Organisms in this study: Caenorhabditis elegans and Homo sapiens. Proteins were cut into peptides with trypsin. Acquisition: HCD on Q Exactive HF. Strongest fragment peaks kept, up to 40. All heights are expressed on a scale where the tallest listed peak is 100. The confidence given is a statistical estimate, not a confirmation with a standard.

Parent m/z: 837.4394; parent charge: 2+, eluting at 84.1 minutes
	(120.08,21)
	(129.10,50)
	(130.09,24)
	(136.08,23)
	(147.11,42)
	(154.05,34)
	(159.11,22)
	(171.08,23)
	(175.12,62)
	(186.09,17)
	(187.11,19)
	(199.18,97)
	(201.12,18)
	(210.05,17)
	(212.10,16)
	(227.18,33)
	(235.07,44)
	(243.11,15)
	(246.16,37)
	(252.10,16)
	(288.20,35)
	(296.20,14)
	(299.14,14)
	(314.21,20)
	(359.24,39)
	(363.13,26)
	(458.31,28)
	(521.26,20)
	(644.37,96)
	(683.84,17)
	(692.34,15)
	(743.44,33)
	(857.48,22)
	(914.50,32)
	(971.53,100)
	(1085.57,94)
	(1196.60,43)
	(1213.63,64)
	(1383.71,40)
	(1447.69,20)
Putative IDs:
#1 IISM(ox)QNGGNVGEVLAR | 0.99
Error: +4.5 ppm
Share of listed intensity explained: 70%
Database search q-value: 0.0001
From protein: Probable arginine kinase ZC434.8 (ZC434.8, Q27535)
Measured neutral mass: 1672.864 Da
Peak labels:
	(120.08,21) = ?
	(129.10,50) = ?
	(130.09,24) = ?
	(136.08,23) = ?
	(147.11,42) = ?
	(154.05,34) = ?
	(159.11,22) = ?
	(171.08,23) = ?
	(175.12,62) = y1
	(186.09,17) = ?
	(187.11,19) = ?
	(199.18,97) = a2
	(201.12,18) = internal-IS
	(210.05,17) = ?
	(212.10,16) = ?
	(227.18,33) = b2
	(235.07,44) = internal-SM(ox)
	(243.11,15) = internal-QN
	(246.16,37) = y2
	(252.10,16) = ?
	(288.20,35) = ?
	(296.20,14) = b3-H2O
	(299.14,14) = ?
	(314.21,20) = b3
	(359.24,39) = y3
	(363.13,26) = internal-SM(ox)Q
	(458.31,28) = y4
	(521.26,20) = ?
	(644.37,96) = y6
	(683.84,17) = ?
	(692.34,15) = ?
	(743.44,33) = y7
	(857.48,22) = y8
	(914.50,32) = y9
	(971.53,100) = y10
	(1085.57,94) = y11
	(1196.60,43) = y12-NH3
	(1213.63,64) = y12
	(1383.71,40) = y14-CH4SO
	(1447.69,20) = y14